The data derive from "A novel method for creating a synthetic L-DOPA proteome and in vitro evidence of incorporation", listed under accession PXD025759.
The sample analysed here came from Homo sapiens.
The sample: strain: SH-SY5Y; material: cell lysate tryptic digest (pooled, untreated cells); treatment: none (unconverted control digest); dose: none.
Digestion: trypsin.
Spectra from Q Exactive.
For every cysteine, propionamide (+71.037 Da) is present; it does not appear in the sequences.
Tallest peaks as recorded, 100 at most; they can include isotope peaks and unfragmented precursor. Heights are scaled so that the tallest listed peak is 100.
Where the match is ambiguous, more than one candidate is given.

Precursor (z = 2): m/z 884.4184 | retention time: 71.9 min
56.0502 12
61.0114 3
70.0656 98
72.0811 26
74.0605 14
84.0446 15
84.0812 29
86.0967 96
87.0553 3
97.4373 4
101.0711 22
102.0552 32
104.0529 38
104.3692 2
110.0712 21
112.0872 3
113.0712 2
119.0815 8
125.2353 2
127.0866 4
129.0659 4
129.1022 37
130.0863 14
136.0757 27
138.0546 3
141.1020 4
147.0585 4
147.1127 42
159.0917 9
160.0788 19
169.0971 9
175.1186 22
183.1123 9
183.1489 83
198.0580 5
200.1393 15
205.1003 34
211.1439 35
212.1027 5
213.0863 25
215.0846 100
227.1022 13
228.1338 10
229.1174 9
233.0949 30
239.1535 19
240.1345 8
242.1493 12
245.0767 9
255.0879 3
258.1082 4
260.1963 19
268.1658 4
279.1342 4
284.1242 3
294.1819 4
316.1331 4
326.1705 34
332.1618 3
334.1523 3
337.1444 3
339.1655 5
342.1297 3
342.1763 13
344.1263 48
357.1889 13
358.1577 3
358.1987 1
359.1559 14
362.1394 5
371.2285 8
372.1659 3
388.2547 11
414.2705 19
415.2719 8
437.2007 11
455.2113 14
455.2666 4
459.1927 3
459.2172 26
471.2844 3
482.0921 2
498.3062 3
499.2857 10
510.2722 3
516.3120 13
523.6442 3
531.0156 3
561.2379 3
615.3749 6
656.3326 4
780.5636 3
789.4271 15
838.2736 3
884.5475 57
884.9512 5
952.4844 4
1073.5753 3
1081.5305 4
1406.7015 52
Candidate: MTEPIDEYCVQQLK
Probability: 0.99
Next best: none found
PTMs: only the fixed ones
Molecular formula: C76H122N18O26S2
Explained intensity: 70%
Cleavages seen: 11 of 13
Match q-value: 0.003
Neutral mass: 1766.822 Da
Termini: one end was not made by the enzyme
Peaks accounted for: 70.0656 (Imm-P), 72.0811 (Imm-V), 74.0605 (Imm-T), 84.0446 (Imm-E-H2O), 84.0812 (Imm-K-NH3), 86.0967 (Imm-L/I), 101.0711 (Imm-Q), 102.0552 (Imm-E), 104.0529 (Imm-M), 129.1022 (y1-H2O), 130.0863 (y1-NH3), 136.0757 (Imm-Y), 147.1127 (y1), 183.1489 (int. PI-CO), 200.1393 (int. VQ-CO), 205.1003 (a2), 211.1439 (int. PI), 215.0846 (b2-H2O), 227.1022 (int. EP), 228.1338 (int. VQ), 229.1174 (int. ID), 233.0949 (b2), 242.1493 (int. QL), 245.0767 (int. DE), 260.1963 (y2), 326.1705 (int. PID), 344.1263 (b3-H2O), 358.1577 (int. IDE), 362.1394 (b3), 371.2285 (y3-NH3), 388.2547 (y3), 455.2113 (int. EPID), 459.1927 (b4), 498.3062 (y4-H2O), 499.2857 (y4-NH3), 516.3120 (y4), 615.3749 (y5), 789.4271 (y6), 952.4844 (y7), 1081.5305 (y8), 1406.7015 (y11)